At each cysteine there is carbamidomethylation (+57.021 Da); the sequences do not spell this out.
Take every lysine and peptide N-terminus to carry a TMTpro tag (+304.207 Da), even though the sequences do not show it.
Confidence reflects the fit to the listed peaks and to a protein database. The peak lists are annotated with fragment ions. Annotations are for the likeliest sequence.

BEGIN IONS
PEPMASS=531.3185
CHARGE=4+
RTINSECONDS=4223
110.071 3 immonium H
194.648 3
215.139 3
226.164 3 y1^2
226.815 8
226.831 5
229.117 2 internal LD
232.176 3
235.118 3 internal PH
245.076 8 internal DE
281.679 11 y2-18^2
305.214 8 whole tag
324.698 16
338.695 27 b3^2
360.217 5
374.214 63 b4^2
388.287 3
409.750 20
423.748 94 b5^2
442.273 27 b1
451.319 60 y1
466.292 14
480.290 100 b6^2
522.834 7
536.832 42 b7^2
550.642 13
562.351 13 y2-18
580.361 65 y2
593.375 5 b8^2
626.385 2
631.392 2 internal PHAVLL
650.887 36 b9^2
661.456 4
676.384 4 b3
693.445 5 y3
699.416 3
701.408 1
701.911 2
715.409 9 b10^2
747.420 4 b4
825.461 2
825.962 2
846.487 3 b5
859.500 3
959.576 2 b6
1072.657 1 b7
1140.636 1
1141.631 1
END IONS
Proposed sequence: HPHAVLLLDEIEK - 0.99
Chemical formula: C85[13C]14H162N20[15N]4O26 | Monoisotopic mass: 2121.2443 Da | Mass error: +0.3 ppm | Share of listed intensity explained: 83% | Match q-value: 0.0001 | Precursor neutral mass: 2121.245 Da | Stretches of unproven order: P2-H3

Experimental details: Cleaved with trypsin. Note that the instrument was Orbitrap Fusion Lumos.